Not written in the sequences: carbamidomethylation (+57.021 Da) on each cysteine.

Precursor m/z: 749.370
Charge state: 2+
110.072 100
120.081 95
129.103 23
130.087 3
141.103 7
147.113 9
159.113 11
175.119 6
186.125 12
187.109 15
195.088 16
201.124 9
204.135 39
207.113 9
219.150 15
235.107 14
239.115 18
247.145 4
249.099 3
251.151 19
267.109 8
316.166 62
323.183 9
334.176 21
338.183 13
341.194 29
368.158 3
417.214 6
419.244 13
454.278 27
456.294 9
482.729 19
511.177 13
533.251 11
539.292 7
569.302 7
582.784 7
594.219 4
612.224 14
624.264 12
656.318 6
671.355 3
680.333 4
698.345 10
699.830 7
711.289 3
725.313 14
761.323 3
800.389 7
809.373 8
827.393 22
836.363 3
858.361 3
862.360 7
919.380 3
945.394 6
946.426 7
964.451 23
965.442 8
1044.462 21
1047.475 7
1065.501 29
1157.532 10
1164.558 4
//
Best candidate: VSFVTHEEDLHGK
Confidence: 99%
Chemical formula: C66H100N18O22
Protein: phenylalanine--tRNA ligase (NCU08888, Q1K6A2)
Location: 518-530
Neutral mass: 1496.725 Da
Order taken from the database: none
Marked peaks:
| m/z | ion |
|---|---|
| 110.072 | Imm-H |
| 120.081 | Imm-F |
| 129.103 | y1-H2O |
| 130.087 | y1-NH3 |
| 147.113 | y1 |
| 159.113 | a2 |
| 186.125 | y2-H2O |
| 187.109 | b2 |
| 195.088 | int(HG) |
| 201.124 | int(VT) |
| 204.135 | y2 |
| 207.113 | int(SF-CO) |
| 219.150 | int(FV-CO) |
| 235.107 | int(SF) |
| 239.115 | int(TH) |
| 247.145 | int(FV) |
| 249.099 | int(HE-H2O) |
| 251.151 | int(LH) |
| 267.109 | int(HE) |
| 316.166 | b3-H2O |
| 323.183 | y3-H2O |
| 334.176 | b3 |
| 338.183 | int(VTH) |
| 341.194 | y3 |
| 368.158 | int(THE) |
| 454.278 | y4 |
| 482.729 | y8++ |
| 511.177 | int(HEED) |
| 533.251 | y9++ |
| 569.302 | y5 |
| 582.784 | y10++ |
| 656.318 | y11++ |
| 671.355 | b6 |
| 680.333 | y6-H2O |
| 698.345 | y6 |
| 699.830 | y12++ |
| 800.389 | b7 |
| 809.373 | y7-H2O |
| 827.393 | y7 |
| 946.426 | y8-H2O |
| 964.451 | y8 |
| 1044.462 | b9 |
| 1047.475 | y9-H2O |
| 1065.501 | y9 |
| 1157.532 | b10 |
| 1164.558 | y10 |

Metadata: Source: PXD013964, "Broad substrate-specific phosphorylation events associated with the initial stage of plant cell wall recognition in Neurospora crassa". Sample organism: Neurospora crassa. Recorded for this sample: strain: FGSC 2489; genotype: wild type; medium: Vogel's salts, pre-grown on 2% sucrose; treatment: D-xylose; dose: 2 mM; time: 2 minute. Digestion was done with trypsin. Mass spectrometer used: Q Exactive.